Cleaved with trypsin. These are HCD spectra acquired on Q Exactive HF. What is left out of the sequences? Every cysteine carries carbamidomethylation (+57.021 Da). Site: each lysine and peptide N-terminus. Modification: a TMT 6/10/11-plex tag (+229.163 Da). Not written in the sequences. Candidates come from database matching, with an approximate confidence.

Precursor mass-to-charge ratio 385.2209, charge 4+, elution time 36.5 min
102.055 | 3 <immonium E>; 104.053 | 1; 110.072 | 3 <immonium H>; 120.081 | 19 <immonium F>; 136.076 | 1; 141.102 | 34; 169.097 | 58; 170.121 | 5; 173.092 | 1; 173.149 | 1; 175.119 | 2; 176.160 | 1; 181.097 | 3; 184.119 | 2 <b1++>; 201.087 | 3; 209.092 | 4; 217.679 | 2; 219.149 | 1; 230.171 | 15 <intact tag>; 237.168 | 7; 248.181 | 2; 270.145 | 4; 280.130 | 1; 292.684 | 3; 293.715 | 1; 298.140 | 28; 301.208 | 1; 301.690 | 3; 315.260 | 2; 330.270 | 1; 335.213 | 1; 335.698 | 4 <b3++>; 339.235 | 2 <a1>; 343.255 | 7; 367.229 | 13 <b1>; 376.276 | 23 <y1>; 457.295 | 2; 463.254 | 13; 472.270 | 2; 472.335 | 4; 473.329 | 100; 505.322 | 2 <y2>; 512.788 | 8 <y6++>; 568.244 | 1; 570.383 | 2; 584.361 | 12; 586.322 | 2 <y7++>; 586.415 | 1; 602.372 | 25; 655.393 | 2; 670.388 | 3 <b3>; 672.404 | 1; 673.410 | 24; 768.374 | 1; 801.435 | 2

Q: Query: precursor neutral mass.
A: Multiplying (m/z − 1.00728) by 4 gives a neutral mass of 1536.854 Da.

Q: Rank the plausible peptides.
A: HFRESFEK
Posterior probability: 0.95
Also possible: -

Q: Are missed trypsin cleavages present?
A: Missed cleavage count: 1; located after R3.